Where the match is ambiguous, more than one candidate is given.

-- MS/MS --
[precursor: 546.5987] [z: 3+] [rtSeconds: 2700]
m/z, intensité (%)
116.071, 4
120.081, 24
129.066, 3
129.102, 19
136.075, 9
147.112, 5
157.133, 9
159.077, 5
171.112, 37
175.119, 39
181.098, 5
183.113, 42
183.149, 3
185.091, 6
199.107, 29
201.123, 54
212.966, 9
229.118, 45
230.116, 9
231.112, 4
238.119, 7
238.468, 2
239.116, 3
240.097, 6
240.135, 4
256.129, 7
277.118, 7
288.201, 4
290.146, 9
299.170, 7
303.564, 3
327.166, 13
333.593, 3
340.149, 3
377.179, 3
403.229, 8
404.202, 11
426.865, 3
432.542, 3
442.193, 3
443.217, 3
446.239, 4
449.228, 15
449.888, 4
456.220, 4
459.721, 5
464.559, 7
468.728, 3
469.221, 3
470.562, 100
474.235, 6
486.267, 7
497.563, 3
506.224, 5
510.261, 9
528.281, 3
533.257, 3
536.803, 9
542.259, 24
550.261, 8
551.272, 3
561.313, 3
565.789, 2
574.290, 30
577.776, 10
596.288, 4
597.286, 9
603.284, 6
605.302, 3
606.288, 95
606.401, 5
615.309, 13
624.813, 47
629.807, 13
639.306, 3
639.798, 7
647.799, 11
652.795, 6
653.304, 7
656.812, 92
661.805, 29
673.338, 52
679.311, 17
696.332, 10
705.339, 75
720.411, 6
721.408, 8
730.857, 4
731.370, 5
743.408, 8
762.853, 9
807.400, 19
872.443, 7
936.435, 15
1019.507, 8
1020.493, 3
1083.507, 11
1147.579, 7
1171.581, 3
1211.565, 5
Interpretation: LDPTGAFEKEM[+15.9949]IDR, very strong
PTMs: oxidation on M11
Elemental formula: C70H112N18O25S
Matched intensity: 75%
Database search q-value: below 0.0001
Measured neutral mass: 1636.774 Da
Identified fragments: Imm-F 120.08, int(GA) 129.07, int(TG) 159.08, int(PT-28) 171.11, y1 175.12, int(PT-18) 181.10, int(PT) 199.11, a2 201.12, b2 229.12, int(PTG-18) 238.12, int(PTG) 256.13, int(FE) 277.12, y2 290.15, int(PTGA) 327.17, int(TGAF) 377.18, y3 403.23, y6^2+ 404.20, y7-18^2+ 459.72, y7^2+ 468.73, y12^3+ 470.56, int(PTGAF) 474.24, y4-64 486.27, y8-64^2+ 510.26, y8-18^2+ 533.26, y8^2+ 542.26, y4 550.26, y10-64^2+ 574.29, y9^2+ 577.78, y10-18^2+ 597.29, y10^2+ 606.29, y5-64 615.31, y11-64^2+ 624.81, y11-18^2+ 647.80, y11^2+ 656.81, y12-64^2+ 673.34, y5 679.31, y12-18^2+ 696.33, y12^2+ 705.34, y13-64^2+ 730.86, y6-64 743.41, y13^2+ 762.85, y6 807.40, y7-64 872.44, y7 936.44, y8-64 1019.51, y8 1083.51, y10 1211.57

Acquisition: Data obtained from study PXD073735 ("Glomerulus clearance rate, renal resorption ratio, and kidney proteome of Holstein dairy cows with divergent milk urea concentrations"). The sample under study is from Bos taurus. Sample conditions: strain: German Holstein; material: kidney cortex and medulla; medium: total mixed ration, 15% crude protein. Protease for the digest: trypsin. For these measurements the instrument was Q Exactive HF.